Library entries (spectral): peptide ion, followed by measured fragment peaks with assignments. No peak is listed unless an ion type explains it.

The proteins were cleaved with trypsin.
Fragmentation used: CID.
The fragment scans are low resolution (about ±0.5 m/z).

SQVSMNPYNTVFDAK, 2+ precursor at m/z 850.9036
1054.52,999 y9
1168.67,760 y10
1386.55,433 y12
1055.69,314 y9 isotope
1169.60,262 y10 isotope
743.68,207 y13 2+
1387.63,207 y12 isotope
480.30,191 y4
1299.57,174 y11
629.31,168 b6-H2O
807.49,144 y14 2+
647.27,119 b6
1221.64,113 b11
1483.77,106 b13
515.31,98 b5-H2O
1485.63,93 y13
680.38,87 y6
1300.52,77 y11 isotope
794.54,75 y7
1554.75,73 b14
533.31,72 b5
1036.55,65 y9-H2O
333.33,57 y3
1021.58,48 b9
Chance of being right: 99%